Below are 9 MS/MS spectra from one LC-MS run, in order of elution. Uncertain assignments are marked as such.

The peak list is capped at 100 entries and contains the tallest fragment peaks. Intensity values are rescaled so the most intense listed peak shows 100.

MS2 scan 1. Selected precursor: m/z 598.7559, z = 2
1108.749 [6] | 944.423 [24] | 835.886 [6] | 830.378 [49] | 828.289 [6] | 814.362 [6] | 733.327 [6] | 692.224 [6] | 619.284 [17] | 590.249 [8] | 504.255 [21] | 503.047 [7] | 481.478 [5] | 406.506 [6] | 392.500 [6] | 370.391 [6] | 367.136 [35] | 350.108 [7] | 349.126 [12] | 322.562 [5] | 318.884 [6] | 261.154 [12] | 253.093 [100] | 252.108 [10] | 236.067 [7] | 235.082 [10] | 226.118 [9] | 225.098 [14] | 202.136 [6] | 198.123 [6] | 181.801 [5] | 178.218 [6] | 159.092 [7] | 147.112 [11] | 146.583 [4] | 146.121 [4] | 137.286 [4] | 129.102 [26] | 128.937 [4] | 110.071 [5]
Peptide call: DHNPNN[Deamidated]GWNK
Certainty: very high
Explained peaks: 147.112 = y1 +K, 261.154 = y2 +N, 504.255 = y4 +GW, 619.284 = y5 +N[Deamidated], 733.327 = y6 +N, 830.378 = y7 +P, 944.423 = y8 +N, 253.093 = b2 +DH, 367.136 = b3 +N, 129.102 = y1-H2O, 235.082 = b2-H2O, 349.126 = b3-H2O, 350.108 = b3-NH3, 225.098 = a2, 590.249 = p-NH3++, 252.108 = int HN, 110.071 = imm. H, 159.092 = imm. W

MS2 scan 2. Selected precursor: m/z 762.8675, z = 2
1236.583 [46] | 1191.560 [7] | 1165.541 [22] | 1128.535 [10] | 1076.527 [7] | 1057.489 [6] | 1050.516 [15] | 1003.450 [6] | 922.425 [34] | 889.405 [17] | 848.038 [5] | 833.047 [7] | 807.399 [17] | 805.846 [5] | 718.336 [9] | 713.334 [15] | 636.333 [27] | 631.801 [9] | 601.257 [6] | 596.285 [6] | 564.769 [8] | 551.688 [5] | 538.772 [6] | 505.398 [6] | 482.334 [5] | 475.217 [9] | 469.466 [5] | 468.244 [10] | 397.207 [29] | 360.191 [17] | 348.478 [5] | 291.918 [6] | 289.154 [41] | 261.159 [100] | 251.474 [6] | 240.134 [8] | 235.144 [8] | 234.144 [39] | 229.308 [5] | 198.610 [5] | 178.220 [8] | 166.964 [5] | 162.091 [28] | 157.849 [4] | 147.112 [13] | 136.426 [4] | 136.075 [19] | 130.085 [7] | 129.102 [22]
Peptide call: no reliable match

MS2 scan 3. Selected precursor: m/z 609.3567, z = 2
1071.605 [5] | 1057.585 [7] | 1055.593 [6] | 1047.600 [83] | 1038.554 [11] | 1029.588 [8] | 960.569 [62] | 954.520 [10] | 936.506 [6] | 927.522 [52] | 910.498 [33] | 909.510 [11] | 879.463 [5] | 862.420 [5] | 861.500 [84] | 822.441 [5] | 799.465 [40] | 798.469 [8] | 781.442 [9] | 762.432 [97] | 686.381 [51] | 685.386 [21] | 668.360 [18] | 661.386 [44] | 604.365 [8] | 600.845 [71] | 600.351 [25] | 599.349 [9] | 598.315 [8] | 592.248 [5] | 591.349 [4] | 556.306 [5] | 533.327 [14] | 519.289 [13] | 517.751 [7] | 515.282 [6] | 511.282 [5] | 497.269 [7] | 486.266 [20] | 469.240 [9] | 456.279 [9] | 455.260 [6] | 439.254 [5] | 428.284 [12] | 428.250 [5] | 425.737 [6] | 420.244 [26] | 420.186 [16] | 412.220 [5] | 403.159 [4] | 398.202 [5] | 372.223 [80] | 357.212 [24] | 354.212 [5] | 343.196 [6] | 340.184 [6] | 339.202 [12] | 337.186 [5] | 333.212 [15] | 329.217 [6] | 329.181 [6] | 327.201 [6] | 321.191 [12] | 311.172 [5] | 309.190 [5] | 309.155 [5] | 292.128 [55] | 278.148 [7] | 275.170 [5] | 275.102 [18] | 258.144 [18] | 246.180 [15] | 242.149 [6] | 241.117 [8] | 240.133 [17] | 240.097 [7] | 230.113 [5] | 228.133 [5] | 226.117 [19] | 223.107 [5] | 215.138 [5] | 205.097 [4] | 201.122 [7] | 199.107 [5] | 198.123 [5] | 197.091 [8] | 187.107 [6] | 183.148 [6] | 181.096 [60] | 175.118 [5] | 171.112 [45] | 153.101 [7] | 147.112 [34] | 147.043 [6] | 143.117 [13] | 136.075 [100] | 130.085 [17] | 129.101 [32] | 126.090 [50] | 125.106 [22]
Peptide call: [Acetyl]-KSVVTGAISSVK
Certainty: high
Explained peaks: 147.112 = y1 +K, 246.180 = y2 +V, 333.212 = y3 +S, 420.244 = y4 +S, 533.327 = y5 +I, 604.365 = y6 +A, 661.386 = y7 +G, 762.432 = y8 +T, 861.500 = y9 +V, 960.569 = y10 +V, 1047.600 = y11 +S, 171.112 = b1 +[Acetyl]-K, 258.144 = b2 +S, 357.212 = b3 +V, 456.279 = b4 +V, 685.386 = b7 +TGA, 343.196 = b7++, 798.469 = b8 +I, 1071.605 = b11 +SSV, 129.101 = y1-H2O, 130.085 = y1-NH3, 1029.588 = y11-H2O, 240.133 = b2-H2O, 241.117 = b2-NH3, 339.202 = b3-H2O, 340.184 = b3-NH3, 439.254 = b4-NH3, 668.360 = b7-NH3, 781.442 = b8-NH3, 954.520 = b10-H2O, 143.117 = a1, 329.217 = a3, 428.284 = a4, 600.351 = p-H2O++, 600.845 = p-NH3++, 187.107 = int SV, 201.122 = int VT, 230.113 = int TGA, 242.149 = int GAI, 329.181 = int VTGA

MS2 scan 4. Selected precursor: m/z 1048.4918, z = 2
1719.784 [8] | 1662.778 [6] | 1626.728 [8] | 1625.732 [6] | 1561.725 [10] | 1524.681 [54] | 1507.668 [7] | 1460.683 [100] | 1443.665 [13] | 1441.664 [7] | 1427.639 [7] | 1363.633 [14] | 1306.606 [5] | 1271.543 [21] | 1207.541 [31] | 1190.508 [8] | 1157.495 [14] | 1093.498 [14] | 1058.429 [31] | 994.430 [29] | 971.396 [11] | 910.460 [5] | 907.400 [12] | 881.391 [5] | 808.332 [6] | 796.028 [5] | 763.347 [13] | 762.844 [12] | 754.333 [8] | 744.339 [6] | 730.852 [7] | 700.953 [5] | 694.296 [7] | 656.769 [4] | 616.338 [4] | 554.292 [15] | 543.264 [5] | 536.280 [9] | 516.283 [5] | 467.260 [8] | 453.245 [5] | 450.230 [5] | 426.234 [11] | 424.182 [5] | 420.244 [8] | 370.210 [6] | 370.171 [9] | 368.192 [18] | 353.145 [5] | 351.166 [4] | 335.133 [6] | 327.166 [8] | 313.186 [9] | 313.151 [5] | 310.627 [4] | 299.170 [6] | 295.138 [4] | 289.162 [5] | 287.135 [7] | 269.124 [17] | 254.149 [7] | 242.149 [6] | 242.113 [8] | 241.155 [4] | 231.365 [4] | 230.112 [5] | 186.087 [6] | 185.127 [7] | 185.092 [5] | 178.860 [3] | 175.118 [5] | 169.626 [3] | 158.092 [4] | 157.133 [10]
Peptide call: ALQGTTPGVNVSFNSGNM[Dioxidation]NR
Certainty: moderate
Explained peaks: 175.118 = y1 +R, 289.162 = y2 +N, 971.396 = y8, 1058.429 = y9 +S, 1157.495 = y10 +V, 1271.543 = y11 +N, 1427.639 = y13 +GV, 1524.681 = y14 +P, 762.844 = y14++, 1625.732 = y15 +T, 185.127 = b2 +AL, 313.186 = b3 +Q, 370.210 = b4 +G, 158.092 = y1-NH3, 1507.668 = y14-NH3, 754.333 = y14-NH3++, 453.245 = b5-H2O, 554.292 = b6-H2O, 157.133 = a2, 254.149 = int PGV, 269.124 = int QGT-H2O, 287.135 = int QGT, 299.170 = int LQG, 368.192 = int PGVN, 467.260 = int PGVNV, 763.347 = y14++ M+1, 1626.728 = y15 M+1

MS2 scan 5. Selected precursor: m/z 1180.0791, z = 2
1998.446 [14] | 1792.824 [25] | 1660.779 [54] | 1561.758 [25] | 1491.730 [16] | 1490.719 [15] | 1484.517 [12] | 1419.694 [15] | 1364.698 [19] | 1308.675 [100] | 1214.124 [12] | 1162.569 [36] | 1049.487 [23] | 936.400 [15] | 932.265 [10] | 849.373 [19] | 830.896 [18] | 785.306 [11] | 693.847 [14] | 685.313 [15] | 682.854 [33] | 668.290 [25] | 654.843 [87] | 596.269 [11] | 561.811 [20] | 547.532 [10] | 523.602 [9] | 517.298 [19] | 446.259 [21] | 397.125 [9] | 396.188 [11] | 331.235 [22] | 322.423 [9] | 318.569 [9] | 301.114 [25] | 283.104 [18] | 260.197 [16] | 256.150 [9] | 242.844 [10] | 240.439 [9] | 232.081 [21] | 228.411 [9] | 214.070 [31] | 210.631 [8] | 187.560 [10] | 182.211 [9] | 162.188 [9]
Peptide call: EGNIEAAIAAC[Carbamidomethyl]DKQQGSVAN[Deamidated]AIK
Certainty: high
Explained peaks: 260.197 = y2 +IK, 331.235 = y3 +A, 446.259 = y4 +N[Deamidated], 517.298 = y5 +A, 1419.694 = y13, 1490.719 = y14 +A, 1561.758 = y15 +A, 301.114 = b3 +EGN, 685.313 = b7, 283.104 = b3-H2O, 396.188 = b4-H2O, 596.269 = b6-H2O, 668.290 = b7-NH3, 1491.730 = y14 M+1

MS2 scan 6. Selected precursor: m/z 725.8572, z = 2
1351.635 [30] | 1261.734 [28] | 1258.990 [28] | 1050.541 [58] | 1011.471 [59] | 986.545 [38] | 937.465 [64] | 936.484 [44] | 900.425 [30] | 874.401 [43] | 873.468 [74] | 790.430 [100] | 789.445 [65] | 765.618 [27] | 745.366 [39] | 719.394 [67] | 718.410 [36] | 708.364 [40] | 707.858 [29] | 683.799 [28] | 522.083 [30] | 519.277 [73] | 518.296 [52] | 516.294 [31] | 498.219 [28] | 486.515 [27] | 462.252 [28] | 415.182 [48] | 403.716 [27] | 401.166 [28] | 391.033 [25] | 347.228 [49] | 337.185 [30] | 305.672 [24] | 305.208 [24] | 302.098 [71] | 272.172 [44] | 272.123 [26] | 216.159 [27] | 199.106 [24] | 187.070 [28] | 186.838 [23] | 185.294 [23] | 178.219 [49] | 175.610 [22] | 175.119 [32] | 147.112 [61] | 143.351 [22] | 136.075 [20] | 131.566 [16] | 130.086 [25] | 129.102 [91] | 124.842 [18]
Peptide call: VDGELM[Oxidation]ASLGN[Deamidated]SIK
Certainty: very high
Explained peaks: 147.112 = y1 +K, 347.228 = y3 +SI, 462.252 = y4 +N[Deamidated], 519.277 = y5 +G, 719.394 = y7 +SL, 790.430 = y8 +A, 937.465 = y9 +M[Oxidation], 1050.541 = y10 +L, 1351.635 = y13 +DGE, 272.123 = b3 +VDG, 401.166 = b4 +E, 129.102 = y1-H2O, 130.086 = y1-NH3, 873.468 = y9-CH4SO, 986.545 = y10-CH4SO, 302.098 = int DGE, 415.182 = int DGEL

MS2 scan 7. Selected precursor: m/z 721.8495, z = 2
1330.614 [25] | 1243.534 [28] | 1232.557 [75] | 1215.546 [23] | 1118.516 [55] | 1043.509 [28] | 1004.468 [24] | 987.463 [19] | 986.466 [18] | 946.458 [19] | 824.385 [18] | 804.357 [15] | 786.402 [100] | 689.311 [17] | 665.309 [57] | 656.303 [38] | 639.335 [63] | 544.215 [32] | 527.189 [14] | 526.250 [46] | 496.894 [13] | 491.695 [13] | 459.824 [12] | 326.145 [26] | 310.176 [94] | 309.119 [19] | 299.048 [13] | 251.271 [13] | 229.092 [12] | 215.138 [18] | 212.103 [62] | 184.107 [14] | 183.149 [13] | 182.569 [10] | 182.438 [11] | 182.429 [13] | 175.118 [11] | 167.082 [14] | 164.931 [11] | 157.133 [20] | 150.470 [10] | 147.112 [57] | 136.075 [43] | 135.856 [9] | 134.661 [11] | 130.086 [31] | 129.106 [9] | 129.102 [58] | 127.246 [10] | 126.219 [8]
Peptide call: IPNNW[Dioxidation]FLSEYK
Certainty: high
Explained peaks: 147.112 = y1 +K, 310.176 = y2 +Y, 526.250 = y4 +SE, 639.335 = y5 +L, 786.402 = y6 +F, 1118.516 = y8 +NW[Dioxidation], 1232.557 = y9 +N, 665.309 = y10++ +P, 129.102 = y1-H2O, 130.086 = y1-NH3, 656.303 = y10-H2O++, 986.466 = b8-H2O, 987.463 = b8-NH3, 183.149 = a2, 184.107 = int PN-CO, 212.103 = int PN, 229.092 = int NN, 326.145 = int PNN, 544.215 = int PNNW[Dioxidation], 136.075 = imm. Y

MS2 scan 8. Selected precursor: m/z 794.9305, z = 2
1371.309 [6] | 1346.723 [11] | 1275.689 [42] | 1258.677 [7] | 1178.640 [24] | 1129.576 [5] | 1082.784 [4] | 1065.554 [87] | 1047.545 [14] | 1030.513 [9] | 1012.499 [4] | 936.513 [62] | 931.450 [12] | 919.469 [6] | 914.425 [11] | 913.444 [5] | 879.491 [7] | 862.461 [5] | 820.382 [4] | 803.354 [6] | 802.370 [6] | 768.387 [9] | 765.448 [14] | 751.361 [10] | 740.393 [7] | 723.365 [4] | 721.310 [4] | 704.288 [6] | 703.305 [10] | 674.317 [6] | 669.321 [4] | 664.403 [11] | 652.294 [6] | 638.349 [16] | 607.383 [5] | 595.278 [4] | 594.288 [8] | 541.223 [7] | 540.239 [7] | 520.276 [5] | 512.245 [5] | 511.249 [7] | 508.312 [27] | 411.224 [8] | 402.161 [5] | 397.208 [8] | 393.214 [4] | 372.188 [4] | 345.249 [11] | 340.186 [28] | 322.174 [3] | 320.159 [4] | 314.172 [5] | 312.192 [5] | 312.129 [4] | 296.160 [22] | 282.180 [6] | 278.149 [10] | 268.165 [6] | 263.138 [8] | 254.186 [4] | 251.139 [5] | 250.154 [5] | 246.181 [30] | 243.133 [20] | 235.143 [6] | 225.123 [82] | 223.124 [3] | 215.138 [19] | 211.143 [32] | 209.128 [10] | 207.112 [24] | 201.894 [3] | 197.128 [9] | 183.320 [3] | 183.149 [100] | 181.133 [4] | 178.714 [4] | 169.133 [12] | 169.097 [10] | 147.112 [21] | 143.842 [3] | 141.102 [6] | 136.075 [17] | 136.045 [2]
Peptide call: [Acetyl]-LSAPIEGNTGVYVVK
Certainty: high
Explained peaks: 147.112 = y1 +K, 246.181 = y2 +V, 345.249 = y3 +V, 508.312 = y4 +Y, 607.383 = y5 +V, 664.403 = y6 +G, 765.448 = y7 +T, 879.491 = y8 +N, 936.513 = y9 +G, 1065.554 = y10 +E, 1178.640 = y11 +I, 1275.689 = y12 +P, 638.349 = y12++, 1346.723 = y13 +A, 243.133 = b2 +[Acetyl]-LS, 314.172 = b3 +A, 411.224 = b4 +P, 862.461 = y8-NH3, 1047.545 = y10-H2O, 225.123 = b2-H2O, 296.160 = b3-H2O, 393.214 = b4-H2O, 215.138 = a2, 141.102 = int AP-CO, 169.097 = int AP, 183.149 = int PI-CO, 211.143 = int PI, 235.143 = int VY-CO, 263.138 = int VY, 282.180 = int API, 320.159 = int GVY, 322.174 = int PIE-H2O, 340.186 = int PIE, 372.188 = int NTGV, 397.208 = int PIEG, 402.161 = int EGNT, 511.249 = int PIEGN, 136.075 = imm. Y

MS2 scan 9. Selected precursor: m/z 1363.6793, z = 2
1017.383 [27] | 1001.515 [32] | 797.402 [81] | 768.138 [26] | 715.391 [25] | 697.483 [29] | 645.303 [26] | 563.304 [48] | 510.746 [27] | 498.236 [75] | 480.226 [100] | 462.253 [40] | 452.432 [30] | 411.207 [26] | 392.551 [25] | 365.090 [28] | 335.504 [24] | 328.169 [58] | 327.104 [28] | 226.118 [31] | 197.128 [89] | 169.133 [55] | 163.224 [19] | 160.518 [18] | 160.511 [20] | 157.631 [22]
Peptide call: [Delta:H(2)C(2)]-AVMTSFPQLSTGDIDNIIAYTSEVK
Certainty: low
Explained peaks: 462.253 = y4, 563.304 = y5 +T, 797.402 = y7 +AY, 197.128 = b2 +[Delta:H(2)C(2)]-AV, 328.169 = b3 +M, 1001.515 = b9, 411.207 = b4-H2O, 498.236 = b5-H2O, 645.303 = b6-H2O, 169.133 = a2, 226.118 = int PQ

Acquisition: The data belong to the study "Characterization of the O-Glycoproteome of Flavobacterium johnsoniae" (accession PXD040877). Sample origin: Flavobacterium johnsoniae UW101. Sample conditions: strain: UW101; extract: SDS-PAGE gel bands, trypsin digest. The proteins were cleaved with trypsin. Measurements were performed with Orbitrap Fusion Lumos as the instrument.